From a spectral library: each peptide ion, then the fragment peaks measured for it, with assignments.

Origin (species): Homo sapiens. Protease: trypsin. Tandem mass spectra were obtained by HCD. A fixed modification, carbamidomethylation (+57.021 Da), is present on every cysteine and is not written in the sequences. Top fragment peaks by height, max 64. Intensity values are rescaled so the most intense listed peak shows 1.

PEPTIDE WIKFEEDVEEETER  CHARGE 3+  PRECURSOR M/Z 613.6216
120.081:0.09 imm F; 129.103:0.16; 132.081:0.04; 159.077:0.10; 159.092:0.17 imm W;
170.061:0.12; 173.129:0.04; 175.120:0.30 y1+; 187.088:0.03; 187.108:0.11 internal-DV-CO;
200.144:0.03; 201.124:0.10 internal-VE-CO; 213.087:0.03; 215.103:0.03 internal-DV; 229.119:0.14 internal-VE;
241.082:0.20 internal-EE-H2O; 254.151:0.24; 255.150:0.15; 259.093:0.03 internal-EE; 272.177:0.40 a2+;
277.119:0.03 internal-FE; 300.172:0.16 b2+; 304.163:0.15 y2+; 350.984:0.08; 357.069:0.04;
357.193:0.07; 359.244:0.03; 369.177:0.08; 378.664:0.03; 387.189:0.18;
405.211:0.47 y3+; 411.242:0.04 b3-NH3+; 420.753:0.09; 474.725:0.03 b7++; 515.335:0.04;
516.244:0.14 y4-H2O+; 521.191:0.03 internal-FEED; 534.254:0.59 y4+; 644.373:0.08; 645.287:0.15 y5-H2O+;
649.281:0.13; 663.297:1.00 y5+; 704.376:0.03 b5+; 730.328:0.03; 748.359:0.12;
749.339:0.03; 756.319:0.06; 758.372:0.16; 762.375:0.03; 770.850:0.04;
774.324:0.26 y6-H2O+; 792.340:0.99 y6+; 833.423:0.08 b6+; 840.495:0.68; 877.407:0.06;
891.406:0.11 y7+; 931.431:0.10 b7-NH3+; 948.451:0.53 b7+; 950.466:0.05; 955.521:0.19;
1006.443:0.06 y8+; 1047.526:0.13 b8+; 1176.565:0.08 b9+; 1402.602:0.03
Match probability: 99%

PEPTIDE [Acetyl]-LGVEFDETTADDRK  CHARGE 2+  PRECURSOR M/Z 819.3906
120.081:0.05 imm F; 128.107:0.18 a1+; 129.102:0.07 y1-H2O+; 139.123:0.04; 147.113:0.02 y1+;
157.097:0.04 internal-GV; 167.118:0.06; 171.113:0.03; 175.119:0.05; 185.129:0.14 a2+;
195.113:0.46 b2-H2O+; 201.124:0.03 internal-VE-CO; 213.124:1.00 b2+; 226.119:0.03; 229.118:0.07 internal-VE;
231.113:0.03; 245.077:0.04 internal-DE; 249.124:0.05; 259.108:0.03; 263.103:0.03 internal-FD;
266.187:0.04; 284.197:0.13 a3+; 286.140:0.04 internal-GVE; 290.146:0.07; 294.182:0.17 b3-H2O+;
303.214:0.23 y2+; 312.192:0.34 b3+; 374.135:0.06 internal-EFD-H2O; 392.146:0.07 internal-EFD; 408.225:0.02;
413.240:0.06 a4+; 418.241:0.33 y3+; 423.224:0.10 b4-H2O+; 441.234:0.28 b4+; 533.268:0.08 y4+;
577.258:0.03; 599.272:0.05 y10++; 604.306:0.10 y5+; 604.347:0.04; 654.788:0.03 y11-H2O++;
663.794:0.04 y11++; 678.306:0.05; 703.331:0.03 b6+; 705.353:0.19 y6+; 788.390:0.03 y7-H2O+;
806.401:0.26 y7+; 807.347:0.04; 810.382:0.04 prec-H2O++; 900.516:0.03; 917.433:0.07 y8-H2O+;
922.376:0.06; 935.444:0.29 y8+; 1032.461:0.04 y9-H2O+; 1050.471:0.41 y9+; 1069.444:0.07;
1088.595:0.04; 1179.530:0.05 y10-H2O+; 1187.666:0.03; 1197.539:0.47 y10+; 1199.506:0.02;
1308.573:0.09 y11-H2O+; 1326.582:0.30 y11+; 1425.650:0.07 y12+; 1482.673:0.05 y13+
Match probability: 99%

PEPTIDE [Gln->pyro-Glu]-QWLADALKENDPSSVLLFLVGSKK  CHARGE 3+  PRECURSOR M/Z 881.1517
120.081:0.22 imm F; 129.102:0.85 y1-H2O+; 147.113:0.41 y1+; 175.118:0.26; 209.103:0.19;
229.118:0.20; 236.103:0.23; 253.093:0.28; 254.113:0.21; 257.160:0.17;
258.145:0.23 internal-KE; 261.160:0.18 internal-LF; 270.122:0.20 a2+; 286.139:0.25; 298.118:0.21 b2+;
300.155:0.36 internal-LAD; 371.192:0.18 internal-LADA; 374.243:0.18 internal-LLF; 376.218:0.25; 393.224:0.25;
411.202:0.78 b3+; 419.261:0.51 y4+; 434.167:0.18; 435.245:0.28; 447.256:0.21;
482.239:0.29 b4+; 487.214:0.32 internal-KEND; 508.252:0.19; 518.330:0.48 y5+; 548.303:0.36;
597.266:0.36 b5+; 600.299:0.18; 622.295:0.23; 631.414:0.61 y6+; 661.391:0.31;
668.303:0.38 b6+; 681.034:0.29; 684.310:0.22; 732.426:0.38; 778.483:1.00 y7+;
786.369:0.24; 826.385:0.50; 857.407:0.23; 869.479:0.50; 891.567:0.89 y8+;
912.484:0.18; 918.966:0.19; 939.466:0.54; 968.557:0.19; 1004.650:0.85 y9+;
1038.531:0.40 b9+; 1152.591:0.19; 1170.657:0.19; 1171.658:0.32; 1190.755:0.22 y11+;
1224.612:0.21; 1225.620:0.21; 1267.593:0.89 b11+; 1277.786:0.22 y12+; 1301.682:0.17;
1302.705:0.17; 1374.830:0.34 y13+; 1375.854:0.24; 1520.712:0.29 b14-H2O+
Match probability: 90%

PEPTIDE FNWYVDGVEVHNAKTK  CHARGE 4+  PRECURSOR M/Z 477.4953
101.072:0.05; 102.055:0.14 imm E; 107.050:0.04; 110.072:0.40 imm H; 120.058:0.05;
120.081:1.00 imm F; 129.102:0.47 y1-H2O+; 130.065:0.11; 130.086:0.14 y1-NH3+; 132.081:0.04;
133.043:0.07; 136.076:0.50 imm Y; 137.104:0.05; 137.117:0.21; 143.118:0.11;
144.081:0.08; 147.113:0.17 y1+; 155.128:0.05; 157.097:0.08 internal-GV; 159.091:0.29 imm W;
164.047:0.09; 166.086:0.12; 170.060:0.05; 173.128:0.17; 175.119:0.16;
183.112:0.05; 185.128:0.14; 185.164:0.06; 187.145:0.04; 197.128:0.05;
199.180:0.08; 201.123:0.22 internal-VE-CO; 207.112:0.10; 215.139:0.09; 226.118:0.06;
229.119:0.08 internal-VE; 233.164:0.08; 244.130:0.04; 248.107:0.06; 248.161:0.06 y2+;
252.109:0.05 internal-HN; 258.090:0.08; 262.118:0.18 b2+; 272.125:0.06 internal-VDG; 349.701:0.05 y6++;
414.181:0.06; 448.198:0.15 b3+; 452.236:0.04; 454.750:0.07 y8-H2O++; 463.757:0.04 y8++;
466.238:0.05; 470.260:0.31; 561.337:0.08 y5+; 566.299:0.06; 583.341:0.10;
599.316:0.05 y11++; 649.367:0.05; 670.376:0.16; 695.337:0.11; 698.395:0.10 y6+;
797.468:0.06 y7+; 840.494:0.05; 842.406:0.07; 926.510:0.05 y8+
Match probability: 99%

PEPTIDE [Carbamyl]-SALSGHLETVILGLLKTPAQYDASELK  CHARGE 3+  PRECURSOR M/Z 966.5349
129.102:0.53 y1-H2O+; 147.113:0.14 y1+; 150.739:0.08; 175.119:0.12; 177.925:0.08;
184.072:0.25 b2-H2O+; 202.083:0.12 b2+; 242.187:0.25 y2-H2O+; 244.164:0.08; 260.198:0.16 y2+;
284.198:0.23 internal-ILG; 315.168:0.23 b3+; 338.184:0.15; 352.138:0.08; 470.231:0.11 b9++;
508.290:0.12; 510.759:0.08 b10-H2O++; 547.311:0.20 y5+; 575.247:0.12 internal-PAQYD; 592.315:0.08;
596.281:0.25 b6+; 633.352:0.10; 643.772:0.08; 661.362:0.16 b13++; 680.695:0.13;
706.359:0.11; 734.329:0.08; 769.352:0.11; 810.169:0.11; 825.405:0.17 y7+;
837.454:0.12; 839.413:0.14; 921.450:0.12 b9-H2O+; 923.190:0.15; 939.463:0.21 b9+;
946.762:0.11; 952.199:0.16; 979.558:0.08; 1006.816:0.08; 1020.522:0.22 b10-H2O+;
1038.524:0.51 b10+; 1095.120:0.08 y20++; 1111.473:0.08; 1121.548:1.00 y10+; 1151.608:0.31 b11+;
1191.596:0.24; 1192.585:0.32; 1211.170:0.08 y22-H2O++; 1222.598:0.46 y11+; 1247.670:0.08;
1292.728:0.08; 1305.692:0.18; 1321.708:0.43 b13+; 1350.705:0.18 y12+; 1351.712:0.19 y12+ 13C;
1392.715:0.27; 1462.901:0.12; 1463.786:0.14 y13+; 1493.845:0.08; 1501.508:0.08;
1547.915:0.11; 1594.886:0.13; 1626.596:0.11; 1633.895:0.15 y15+
Match probability: 90%